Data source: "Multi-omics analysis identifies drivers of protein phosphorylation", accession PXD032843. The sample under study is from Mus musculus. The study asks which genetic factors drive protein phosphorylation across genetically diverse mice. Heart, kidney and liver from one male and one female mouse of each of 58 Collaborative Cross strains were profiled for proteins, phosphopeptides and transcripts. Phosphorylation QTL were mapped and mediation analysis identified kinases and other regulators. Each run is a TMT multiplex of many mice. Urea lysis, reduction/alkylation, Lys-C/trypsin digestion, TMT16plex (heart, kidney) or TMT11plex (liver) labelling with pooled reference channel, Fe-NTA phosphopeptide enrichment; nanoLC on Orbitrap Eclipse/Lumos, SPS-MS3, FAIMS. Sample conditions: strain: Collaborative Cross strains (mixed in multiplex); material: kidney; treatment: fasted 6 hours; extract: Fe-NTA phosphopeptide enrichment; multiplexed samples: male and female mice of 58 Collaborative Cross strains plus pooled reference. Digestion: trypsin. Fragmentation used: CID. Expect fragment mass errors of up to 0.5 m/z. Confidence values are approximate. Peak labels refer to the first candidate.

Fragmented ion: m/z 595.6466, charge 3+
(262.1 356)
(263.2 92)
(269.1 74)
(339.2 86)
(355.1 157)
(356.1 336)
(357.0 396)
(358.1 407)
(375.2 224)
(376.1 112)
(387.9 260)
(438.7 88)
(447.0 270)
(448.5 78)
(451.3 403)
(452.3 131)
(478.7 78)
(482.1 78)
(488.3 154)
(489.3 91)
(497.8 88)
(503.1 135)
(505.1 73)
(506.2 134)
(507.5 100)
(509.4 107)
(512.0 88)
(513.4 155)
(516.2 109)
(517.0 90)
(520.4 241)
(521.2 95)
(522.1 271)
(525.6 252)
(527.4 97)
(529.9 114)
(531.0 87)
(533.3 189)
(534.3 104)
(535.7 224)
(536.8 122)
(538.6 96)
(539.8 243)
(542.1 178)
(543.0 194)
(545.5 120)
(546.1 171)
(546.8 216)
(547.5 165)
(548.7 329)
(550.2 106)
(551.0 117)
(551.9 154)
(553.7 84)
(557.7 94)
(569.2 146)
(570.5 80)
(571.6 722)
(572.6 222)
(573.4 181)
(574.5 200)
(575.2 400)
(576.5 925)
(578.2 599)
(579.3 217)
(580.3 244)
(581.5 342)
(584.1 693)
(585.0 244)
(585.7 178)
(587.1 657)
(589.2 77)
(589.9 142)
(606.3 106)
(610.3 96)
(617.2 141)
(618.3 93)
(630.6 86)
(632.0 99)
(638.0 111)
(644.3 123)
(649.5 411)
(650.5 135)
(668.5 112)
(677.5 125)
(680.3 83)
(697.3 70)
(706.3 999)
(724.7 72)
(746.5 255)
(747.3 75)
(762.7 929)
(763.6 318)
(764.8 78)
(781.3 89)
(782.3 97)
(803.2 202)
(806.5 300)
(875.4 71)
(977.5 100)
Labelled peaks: 262.1 (y2 +SR) | 375.2 (y3 +L) | 488.3 (y4 +L) | 617.2 (y5 +E) | 746.5 (y6 +E) | 875.4 (y7 +E) | 533.3 (b2 +(+304.21)-LD) | 680.3 (b3 +F) | 781.3 (b4 +T) | 520.4 (b6^2 +EE) | 649.5 (b8^2 +EE) | 706.3 (b9^2 +L) | 762.7 (b10^2 +L) | 589.9 (prec-H2O^3) | 747.3 (y6 isotope)
Possible identities:
#1 (+304.21)-LDFTEEEELLSR, 0.90
Modified residues: a TMTpro tag on the N-terminus | Calculated monoisotopic mass: 1783.9164 Da | Error: +0.9 ppm | Explained intensity: 21% | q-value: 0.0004 | Protein match: Acylcarnitine hydrolase (Ces2c, Q91WG0) | Location: 476-487 | Protein's organism: Mus musculus | Observed mass: 1783.918 Da | Residues the ladder does not order: L1-D2, S11-R12